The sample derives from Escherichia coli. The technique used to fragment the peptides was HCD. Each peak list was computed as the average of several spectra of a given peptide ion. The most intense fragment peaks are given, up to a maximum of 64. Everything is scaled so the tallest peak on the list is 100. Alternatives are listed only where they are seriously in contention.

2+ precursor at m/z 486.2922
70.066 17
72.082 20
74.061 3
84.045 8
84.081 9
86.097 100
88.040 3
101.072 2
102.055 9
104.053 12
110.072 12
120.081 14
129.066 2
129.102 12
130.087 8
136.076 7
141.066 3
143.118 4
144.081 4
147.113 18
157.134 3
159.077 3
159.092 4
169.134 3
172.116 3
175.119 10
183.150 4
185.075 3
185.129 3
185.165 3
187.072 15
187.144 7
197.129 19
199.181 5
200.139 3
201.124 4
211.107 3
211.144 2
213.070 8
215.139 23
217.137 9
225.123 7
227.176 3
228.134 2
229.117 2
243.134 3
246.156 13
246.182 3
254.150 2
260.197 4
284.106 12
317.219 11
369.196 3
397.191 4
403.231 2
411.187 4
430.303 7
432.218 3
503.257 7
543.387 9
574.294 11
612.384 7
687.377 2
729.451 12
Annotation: y1 = 147.113, y2 = 260.197, y3 = 317.219, y4 = 430.303, y5 = 543.387, y7 = 729.451, b2 = 243.134, y1-H2O = 129.102, y1-NH3 = 130.087, b2-H2O = 225.123, b4-H2O = 411.187, a1 = 102.055, a2 = 215.139, internal GE-CO = 159.077, internal GE = 187.072, internal LL-CO = 199.181, internal LL = 227.176, immonium E-H2O = 84.045, immonium K-NH3 = 84.081, immonium L/I = 86.097
Ranked matches:
1. ELGELLGIK (99%)
Chemical formula: C44H78N10O14; Intensity explained: 50%; From protein: Uncharacterized HTH-type transcriptional regulator YihL (yihL, P0ACM9)